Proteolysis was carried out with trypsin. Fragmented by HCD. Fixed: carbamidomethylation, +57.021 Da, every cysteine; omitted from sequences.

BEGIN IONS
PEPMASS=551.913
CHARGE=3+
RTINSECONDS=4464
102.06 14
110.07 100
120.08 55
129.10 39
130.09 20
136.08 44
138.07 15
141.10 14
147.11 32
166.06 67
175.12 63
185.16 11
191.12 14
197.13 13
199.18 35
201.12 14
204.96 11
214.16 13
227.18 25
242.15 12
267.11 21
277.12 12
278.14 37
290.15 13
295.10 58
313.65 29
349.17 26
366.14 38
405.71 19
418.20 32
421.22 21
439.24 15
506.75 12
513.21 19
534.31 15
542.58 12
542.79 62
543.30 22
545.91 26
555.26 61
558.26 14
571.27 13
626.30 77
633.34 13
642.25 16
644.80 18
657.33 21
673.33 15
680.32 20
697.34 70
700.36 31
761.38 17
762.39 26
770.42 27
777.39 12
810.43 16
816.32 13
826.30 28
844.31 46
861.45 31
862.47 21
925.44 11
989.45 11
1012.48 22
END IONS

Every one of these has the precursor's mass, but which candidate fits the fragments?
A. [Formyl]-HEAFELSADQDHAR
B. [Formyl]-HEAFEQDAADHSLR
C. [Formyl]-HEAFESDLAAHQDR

Answer: C ([Formyl]-HEAFESDLAAHQDR).

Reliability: 0.85
Peak annotations:
175.12  y1+
290.15  y2+
418.20  y3+
555.26  y4+
278.14  y4++
626.30  y5+
313.65  y5++
697.34  y6+
349.17  y6++
810.43  y7+
405.71  y7++
925.44  y8+
1012.48  y9+
506.75  y9++
571.27  y10++
644.80  y11++
680.32  y12++
166.06  b1+
295.10  b2+
366.14  b3+
513.21  b4+
642.25  b5+
844.31  b7+
826.30  b7-H2O+
138.07  a1+
267.11  a2+
816.32  a7+
545.91  parent-H2O+++
277.12  internal-FE
102.06  imm. E
110.07  imm. H
120.08  imm. F